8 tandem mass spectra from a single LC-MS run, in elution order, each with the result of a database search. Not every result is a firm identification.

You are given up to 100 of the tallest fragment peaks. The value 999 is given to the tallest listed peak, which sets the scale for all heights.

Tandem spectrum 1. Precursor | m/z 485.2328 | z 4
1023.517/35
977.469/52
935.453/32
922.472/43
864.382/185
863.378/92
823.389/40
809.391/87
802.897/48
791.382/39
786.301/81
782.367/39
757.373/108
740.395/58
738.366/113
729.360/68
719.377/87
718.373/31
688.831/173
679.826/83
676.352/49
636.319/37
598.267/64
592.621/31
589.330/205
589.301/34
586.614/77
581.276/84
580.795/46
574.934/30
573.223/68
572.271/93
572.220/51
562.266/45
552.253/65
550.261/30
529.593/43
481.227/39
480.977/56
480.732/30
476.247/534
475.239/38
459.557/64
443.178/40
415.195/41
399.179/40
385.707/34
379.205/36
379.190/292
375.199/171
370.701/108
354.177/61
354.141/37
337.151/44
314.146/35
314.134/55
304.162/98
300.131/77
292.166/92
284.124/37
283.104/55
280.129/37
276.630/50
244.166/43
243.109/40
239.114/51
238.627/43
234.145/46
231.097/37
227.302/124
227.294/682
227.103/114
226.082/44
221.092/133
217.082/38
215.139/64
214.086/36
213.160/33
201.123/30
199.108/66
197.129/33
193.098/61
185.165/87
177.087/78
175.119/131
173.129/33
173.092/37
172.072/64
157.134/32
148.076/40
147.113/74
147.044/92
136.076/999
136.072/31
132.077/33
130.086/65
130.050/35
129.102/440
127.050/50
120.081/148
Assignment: YGNQVSEHTLGTVHTHSA
Chance of being right: 0.99
Calculated mass: 1936.9028 Da
Error: -0.3 ppm
Cleavages seen: 11 of 17
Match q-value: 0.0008
From protein: Amine oxidase [copper-containing] 3 (AOC3, Q16853)
Stretches of unproven order: Y1-G2, N3-Q4, S6-E7, G11-V13, S17-A18
Identified fragments: imm. Y = 136.076, y(13)^2+ = 688.831, b(2) = 221.092, y(14)^2+ = 738.366, y(8) = 809.391, y(13)-18^2+ = 679.826, y(2) = 177.087, int. GNQ = 300.131, y(14)-18^2+ = 729.360, y(5) = 552.253, y(13)^3+ = 459.557, a(2) = 193.098, p-17^4+ = 480.977, y(5)^2+ = 276.630, y(11)^2+ = 580.795, b(5) = 562.266, y(9) = 922.472, y(4) = 415.195, y(8)-18 = 791.382, p-17^4+ iso1 = 481.227, int. VHTH = 475.239, int. SEH = 354.141, y(3) = 314.146, y(10) = 1023.517, p-18^4+ = 480.732

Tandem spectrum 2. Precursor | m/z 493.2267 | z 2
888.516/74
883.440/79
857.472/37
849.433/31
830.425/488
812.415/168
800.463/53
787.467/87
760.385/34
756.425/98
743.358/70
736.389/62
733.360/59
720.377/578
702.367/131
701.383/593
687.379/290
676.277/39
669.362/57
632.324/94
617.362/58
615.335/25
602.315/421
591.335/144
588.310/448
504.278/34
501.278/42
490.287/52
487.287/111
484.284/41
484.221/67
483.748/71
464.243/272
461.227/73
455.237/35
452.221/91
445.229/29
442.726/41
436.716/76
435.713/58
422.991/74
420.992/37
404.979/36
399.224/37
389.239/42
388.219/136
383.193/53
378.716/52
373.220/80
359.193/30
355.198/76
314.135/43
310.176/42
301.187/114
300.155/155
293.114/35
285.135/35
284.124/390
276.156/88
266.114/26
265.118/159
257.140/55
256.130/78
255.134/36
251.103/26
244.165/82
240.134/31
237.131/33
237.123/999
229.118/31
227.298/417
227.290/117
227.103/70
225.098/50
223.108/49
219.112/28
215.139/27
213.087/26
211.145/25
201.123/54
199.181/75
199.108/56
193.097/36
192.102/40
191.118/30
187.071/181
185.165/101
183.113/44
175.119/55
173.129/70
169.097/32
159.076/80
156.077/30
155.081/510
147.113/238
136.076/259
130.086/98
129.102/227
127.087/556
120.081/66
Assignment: no peptide assigned

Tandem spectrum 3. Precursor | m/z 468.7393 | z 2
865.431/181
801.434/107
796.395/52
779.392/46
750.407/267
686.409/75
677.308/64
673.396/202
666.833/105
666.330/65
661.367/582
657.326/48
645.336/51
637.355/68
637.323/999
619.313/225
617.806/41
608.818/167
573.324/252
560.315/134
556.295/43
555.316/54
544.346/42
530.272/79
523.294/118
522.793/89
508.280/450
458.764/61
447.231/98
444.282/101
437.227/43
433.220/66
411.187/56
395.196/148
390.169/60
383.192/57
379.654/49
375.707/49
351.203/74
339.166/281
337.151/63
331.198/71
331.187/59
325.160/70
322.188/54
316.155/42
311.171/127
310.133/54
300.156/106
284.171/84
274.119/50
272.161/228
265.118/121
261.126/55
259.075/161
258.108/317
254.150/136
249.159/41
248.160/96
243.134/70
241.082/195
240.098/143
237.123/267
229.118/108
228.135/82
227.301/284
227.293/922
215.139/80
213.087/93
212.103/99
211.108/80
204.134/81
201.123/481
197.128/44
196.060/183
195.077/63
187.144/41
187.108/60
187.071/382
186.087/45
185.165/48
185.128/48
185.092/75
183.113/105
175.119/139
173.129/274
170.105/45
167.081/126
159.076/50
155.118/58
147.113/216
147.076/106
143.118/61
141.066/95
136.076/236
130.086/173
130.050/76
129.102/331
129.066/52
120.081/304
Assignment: AN(+0.98)LEIM(+15.99)TK
Chance of being right: 0.99
Calculated mass: 935.4634 Da
Error: +0.7 ppm
Cleavages seen: 7 of 7
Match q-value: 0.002
From protein: HLA class II histocompatibility antigen, DR alpha chain (HLA-DRA, P01903)
Stretches of unproven order: none
Identified fragments: y(5) = 637.323, y(4) = 508.280, b(2) = 187.071, y(1)-18 = 129.102, y(6) = 750.407, y(5)-64 = 573.324, a(3) = 272.161, y(5)-18 = 619.313, y(1) = 147.113, y(7) = 865.431, y(1)-17 = 130.086, y(3) = 395.196, y(7)-64 = 801.434, b(3) = 300.156, y(4)-64 = 444.282, y(2) = 248.160, y(6)-64 = 686.409, y(3)-64 = 331.198, y(7)^2+ = 433.220, int. EIM(+15.99) = 390.169, b(4)-18 = 411.187, a(2) = 159.076, y(6)^2+ = 375.707

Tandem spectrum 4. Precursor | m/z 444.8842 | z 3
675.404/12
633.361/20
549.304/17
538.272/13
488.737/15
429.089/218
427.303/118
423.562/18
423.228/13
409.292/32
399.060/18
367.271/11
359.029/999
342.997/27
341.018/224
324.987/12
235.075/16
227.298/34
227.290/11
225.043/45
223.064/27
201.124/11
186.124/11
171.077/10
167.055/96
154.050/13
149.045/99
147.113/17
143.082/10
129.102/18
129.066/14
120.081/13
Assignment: GAEVAHFM(+15.99)N(+0.98)ALR
Chance of being right: 0.35
Identified fragments: y(8)^2+ = 488.737, b(2) = 129.066, y(9)^2+ = 538.272, imm. F = 120.081

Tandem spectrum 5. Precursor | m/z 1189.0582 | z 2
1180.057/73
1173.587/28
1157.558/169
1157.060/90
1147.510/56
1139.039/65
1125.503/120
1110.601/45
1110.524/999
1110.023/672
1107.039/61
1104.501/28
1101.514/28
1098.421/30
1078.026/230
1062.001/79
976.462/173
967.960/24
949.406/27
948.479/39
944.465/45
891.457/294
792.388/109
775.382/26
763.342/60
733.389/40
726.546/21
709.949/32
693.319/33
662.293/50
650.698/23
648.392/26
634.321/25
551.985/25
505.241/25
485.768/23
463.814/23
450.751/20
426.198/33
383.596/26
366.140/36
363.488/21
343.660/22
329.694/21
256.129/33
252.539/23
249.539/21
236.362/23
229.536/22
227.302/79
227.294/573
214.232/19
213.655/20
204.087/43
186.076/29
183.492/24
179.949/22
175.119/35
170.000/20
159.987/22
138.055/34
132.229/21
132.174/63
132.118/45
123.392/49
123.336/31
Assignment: TGPP(+15.99)GPP(+15.99)GVVGPQGPTGETGPM(+15.99)GER
Chance of being right: 0.60
Other candidates: TGPP(+15.99)GPP(+15.99)GVVGPQGPTGETGP(+15.99)MGER (0.10)
The site of the modification is ambiguous.
Identified fragments (best match): y(23)^2+ iso1 = 1110.524, y(23)^2+ = 1110.023, b(10) = 891.457, y(23)-64^2+ = 1078.026, y(20)^2+ = 976.462, p-64^2+ iso1 = 1157.558, b(9) = 792.388, p-64^2+ = 1157.060, p-18^2+ = 1180.057, y(7) = 763.342, y(11) = 1147.510, y(6) = 662.293, y(20)-64^2+ = 944.465, b(11) = 948.479, y(1) = 175.119, b(8) = 693.319, b(3) = 256.129, b(5) = 426.198, y(23)-17^2+ = 1101.514, b(13) = 1173.587, y(9) = 949.406, b(6)-18 = 505.241

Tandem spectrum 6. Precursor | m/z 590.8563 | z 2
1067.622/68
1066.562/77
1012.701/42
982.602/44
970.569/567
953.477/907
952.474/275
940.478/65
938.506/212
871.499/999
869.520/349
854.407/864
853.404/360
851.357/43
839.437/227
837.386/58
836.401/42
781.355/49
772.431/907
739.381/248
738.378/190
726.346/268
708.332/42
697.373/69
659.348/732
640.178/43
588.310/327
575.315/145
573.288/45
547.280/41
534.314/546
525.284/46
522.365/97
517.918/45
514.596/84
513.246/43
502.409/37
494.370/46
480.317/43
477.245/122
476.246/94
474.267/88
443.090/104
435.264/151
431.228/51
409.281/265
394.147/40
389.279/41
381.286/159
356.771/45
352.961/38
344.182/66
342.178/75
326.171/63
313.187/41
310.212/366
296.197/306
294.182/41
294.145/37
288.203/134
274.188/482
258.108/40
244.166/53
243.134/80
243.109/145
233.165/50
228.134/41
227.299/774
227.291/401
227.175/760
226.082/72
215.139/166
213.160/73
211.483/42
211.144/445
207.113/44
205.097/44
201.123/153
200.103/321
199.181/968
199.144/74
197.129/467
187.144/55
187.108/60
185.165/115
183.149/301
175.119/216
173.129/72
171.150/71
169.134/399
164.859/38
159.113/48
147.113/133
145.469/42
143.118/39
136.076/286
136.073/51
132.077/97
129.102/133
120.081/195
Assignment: LPVVLANGQ(+0.98)IR
Chance of being right: 0.70
Other candidates: LPVVLAN(+0.98)GQIR (0.25)
The site of the modification is ambiguous.
From protein: IgGFc-binding protein (FCGBP, Q9Y6R7)
Identified fragments (best match): y(8) = 871.499, y(7) = 772.431, y(6) = 659.348, y(9) = 970.569, y(10)^2+ = 534.314, b(2) = 211.144, b(3) = 310.212, y(5) = 588.310, int. PVV = 296.197, a(2) = 183.149, b(4) = 409.281, y(1) = 175.119, a(4) = 381.286, int. ANG = 243.109, y(2) = 288.203, b(5) = 522.365, y(4) = 474.267, y(10) = 1067.622, a(5) = 494.370, int. PVVLA = 480.317

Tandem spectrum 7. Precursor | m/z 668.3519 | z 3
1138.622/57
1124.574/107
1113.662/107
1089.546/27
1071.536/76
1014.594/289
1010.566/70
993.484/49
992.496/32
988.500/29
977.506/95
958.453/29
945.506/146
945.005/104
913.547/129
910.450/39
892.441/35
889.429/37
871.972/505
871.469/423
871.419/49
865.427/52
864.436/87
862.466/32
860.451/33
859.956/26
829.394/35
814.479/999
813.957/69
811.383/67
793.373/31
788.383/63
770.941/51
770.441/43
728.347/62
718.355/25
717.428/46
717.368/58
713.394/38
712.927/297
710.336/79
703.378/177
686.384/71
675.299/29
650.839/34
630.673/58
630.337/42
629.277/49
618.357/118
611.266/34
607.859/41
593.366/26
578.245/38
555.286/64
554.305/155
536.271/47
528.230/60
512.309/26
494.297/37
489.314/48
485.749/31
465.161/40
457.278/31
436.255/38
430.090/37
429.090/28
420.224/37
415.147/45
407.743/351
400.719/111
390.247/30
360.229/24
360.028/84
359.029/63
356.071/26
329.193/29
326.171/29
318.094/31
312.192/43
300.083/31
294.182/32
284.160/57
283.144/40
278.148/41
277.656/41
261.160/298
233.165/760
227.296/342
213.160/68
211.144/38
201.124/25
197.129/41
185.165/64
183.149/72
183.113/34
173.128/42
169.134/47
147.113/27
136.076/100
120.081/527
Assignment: SPVPPGPAPPLQ(+0.98)FYPQGPR
Chance of being right: 0.65
Identified fragments: imm. F = 120.081, b(8) = 703.378, y(5) = 554.305, imm. Y = 136.076, y(7) = 864.436, b(11) = 1010.566, y(6) = 717.368, b(3) = 284.160, y(8) = 993.484, y(5)^2+ = 277.656, y(11)^2+ = 650.839, y(16)^2+ = 860.451, y(3) = 329.193, y(9)-17 = 1089.546

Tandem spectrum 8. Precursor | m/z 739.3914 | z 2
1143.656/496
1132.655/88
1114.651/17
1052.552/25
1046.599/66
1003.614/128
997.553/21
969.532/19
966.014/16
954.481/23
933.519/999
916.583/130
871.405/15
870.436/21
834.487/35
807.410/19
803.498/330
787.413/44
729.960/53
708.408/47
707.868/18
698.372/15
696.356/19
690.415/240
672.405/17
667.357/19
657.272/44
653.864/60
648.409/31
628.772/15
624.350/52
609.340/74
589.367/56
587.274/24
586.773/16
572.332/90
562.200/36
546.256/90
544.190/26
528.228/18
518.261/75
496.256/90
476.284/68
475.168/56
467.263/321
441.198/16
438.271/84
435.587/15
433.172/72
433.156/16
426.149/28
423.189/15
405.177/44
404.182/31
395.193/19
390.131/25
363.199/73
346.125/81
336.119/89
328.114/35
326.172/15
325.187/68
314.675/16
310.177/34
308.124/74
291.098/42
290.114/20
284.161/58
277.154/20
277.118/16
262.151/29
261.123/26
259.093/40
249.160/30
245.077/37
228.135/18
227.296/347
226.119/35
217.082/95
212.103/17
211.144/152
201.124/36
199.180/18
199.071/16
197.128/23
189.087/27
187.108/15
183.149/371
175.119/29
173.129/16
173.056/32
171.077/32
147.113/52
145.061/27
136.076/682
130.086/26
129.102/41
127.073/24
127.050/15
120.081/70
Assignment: TDEESILTLLTSR
Chance of being right: 0.99
Calculated mass: 1476.7672 Da
Error: +0.7 ppm
Cleavages seen: 11 of 12
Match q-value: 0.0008
From protein: Annexin A5 (ANXA5, P08758)
Stretches of unproven order: T1-D2
Identified fragments: y(7) = 803.498, y(6) = 690.415, y(8) = 916.583, y(9) = 1003.614, b(2) = 217.082, y(10) = 1132.655, b(3) = 346.125, y(3) = 363.199, y(4) = 476.284, b(4) = 475.168, y(5) = 589.367, b(6)-18 = 657.272, b(5) = 562.200, b(3)-18 = 328.114, y(1) = 175.119, y(2) = 262.151, a(2) = 189.087, b(5)-18 = 544.190, y(6)-18 = 672.405, y(10)-18 = 1114.651, b(2)-18 = 199.071, b(8)-18 = 871.405

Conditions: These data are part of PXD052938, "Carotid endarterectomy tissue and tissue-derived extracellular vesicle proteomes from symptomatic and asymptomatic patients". Organism(s): Homo sapiens. Tissue was pulverised and extracted in RIPA buffer. EVs were isolated by collagenase digestion, size exclusion chromatography and density gradient ultracentrifugation. Digestion used the PreOmics iST kit (Lys-C/trypsin). Label-free LC-MS/MS was run on an Orbitrap Exploris 480. Proteins were proteolysed with trypsin. Setup: Orbitrap Exploris 480, HCD.